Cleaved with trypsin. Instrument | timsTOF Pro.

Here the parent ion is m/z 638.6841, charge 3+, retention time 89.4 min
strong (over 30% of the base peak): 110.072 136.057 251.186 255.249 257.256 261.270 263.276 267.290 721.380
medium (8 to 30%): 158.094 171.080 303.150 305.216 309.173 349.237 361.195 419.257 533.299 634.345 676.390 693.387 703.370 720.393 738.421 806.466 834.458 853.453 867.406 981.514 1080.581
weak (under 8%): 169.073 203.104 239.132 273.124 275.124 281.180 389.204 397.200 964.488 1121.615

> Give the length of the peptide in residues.
The peptide is 14 residues long.

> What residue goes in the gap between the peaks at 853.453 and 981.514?
The gap equals 128.061 and corresponds to glutamine (Q), which has a residue mass of 128.059.

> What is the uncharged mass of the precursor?
It is 1913.030 Da, since (m/z − 1.00728) × 3 gives that value.

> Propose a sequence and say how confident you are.
(+304.21)-NNTSIVQDEILAHR
ID confidence: confident, 99%

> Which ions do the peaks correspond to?
110.072 = immonium H, 158.094 = y1-NH3, 305.216 = cleaved tag, 419.257 = b1, 533.299 = b2, 634.345 = b3, 693.387 = a4, 703.370 = b4-H2O, 721.380 = b4, 738.421 = y6, 806.466 = a5, 834.458 = b5, 853.453 = y7, 964.488 = y8-NH3, 981.514 = y8, 1080.581 = y9

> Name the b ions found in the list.
b1, b2, b3, b4 and b5.